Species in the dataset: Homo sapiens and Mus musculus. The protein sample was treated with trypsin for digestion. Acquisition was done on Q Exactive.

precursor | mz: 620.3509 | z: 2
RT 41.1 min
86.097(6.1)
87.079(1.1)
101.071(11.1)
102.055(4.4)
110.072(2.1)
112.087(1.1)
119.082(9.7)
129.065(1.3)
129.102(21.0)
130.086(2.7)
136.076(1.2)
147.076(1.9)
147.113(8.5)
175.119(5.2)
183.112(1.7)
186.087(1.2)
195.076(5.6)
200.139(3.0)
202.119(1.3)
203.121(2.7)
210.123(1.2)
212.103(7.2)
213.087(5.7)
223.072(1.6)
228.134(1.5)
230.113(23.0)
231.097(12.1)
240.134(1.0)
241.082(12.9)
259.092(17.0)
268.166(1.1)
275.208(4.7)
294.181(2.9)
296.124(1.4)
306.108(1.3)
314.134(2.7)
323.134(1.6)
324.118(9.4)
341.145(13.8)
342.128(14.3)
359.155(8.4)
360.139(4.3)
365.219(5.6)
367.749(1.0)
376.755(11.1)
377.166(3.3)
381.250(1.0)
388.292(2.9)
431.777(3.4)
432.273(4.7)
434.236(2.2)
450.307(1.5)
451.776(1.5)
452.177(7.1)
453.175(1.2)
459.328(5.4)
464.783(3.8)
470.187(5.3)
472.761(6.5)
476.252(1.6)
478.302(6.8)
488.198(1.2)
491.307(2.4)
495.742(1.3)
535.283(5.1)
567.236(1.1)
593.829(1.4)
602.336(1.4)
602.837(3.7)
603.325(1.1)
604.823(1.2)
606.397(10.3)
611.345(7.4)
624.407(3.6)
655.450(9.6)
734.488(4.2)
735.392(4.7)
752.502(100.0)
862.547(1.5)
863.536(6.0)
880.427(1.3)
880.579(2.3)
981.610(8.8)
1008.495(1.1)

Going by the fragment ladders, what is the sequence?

The precursor has m/z 620.3509 and charge 2+, which gives a neutral mass of 1238.687 Da.

y ions: C-terminus first, starting mass water plus a proton (19.018):
y1 147.113: +128.095 = K
y2 275.208: +128.095 = K
y3 388.292: +113.084 = L/I
y4 459.328: +71.036 = A
y6 655.450: +196.122 = a mass that would fit P + V
y7 752.502: +97.052 = P
y9 981.610: +229.108 = a mass that would fit Q + T
Remaining mass between the last y ion and MH+: 258.08 = perhaps E + E

b-ion ladder, read starting at the N-terminus, from a single proton (1.007):
b2 259.092: +258.085 = perhaps E + E
b3 360.139: +101.047 = T
b4 488.198: +128.059 = Q

Together the steps give [gap 258.085]TQP[gap 196.122]ALKK, with each open stretch written as its mass. Mass does not tell L from I, so L stands for either.

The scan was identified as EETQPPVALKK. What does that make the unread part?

EE weighs 258.085, for the gap of 258.085.
PV weighs 196.121, for the gap of 196.122.
Calculated mass 1238.687 Da; observed 1238.687 Da.

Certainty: secure
What each peak is:
Imm-L/I: 86.097
Imm-Q: 101.071
a1: 102.055
y1-18: 129.102
y1-17: 130.086
y1: 147.113
int. TQ-28: 202.119
int. TQ-18: 212.103
int. TQ: 230.113
a2: 231.097
b2-18: 241.082
b2: 259.092
int. PVA: 268.166
y2: 275.208
int. PPV: 294.181
int. ETQ-18: 341.145
b3-18: 342.128
int. ETQ: 359.155
b3: 360.139
int. PPVA: 365.219
y7^2+: 376.755
int. PVAL: 381.250
y3: 388.292
y8-17^2+: 432.273
y4: 459.328
b4-18: 470.187
int. PPVAL: 478.302
b4: 488.198
y9^2+: 491.307
b5-18: 567.236
int. PPVALK: 606.397
precursor-18^2+: 611.345
y6: 655.450
y7: 752.502
y8-17: 863.536
y9: 981.610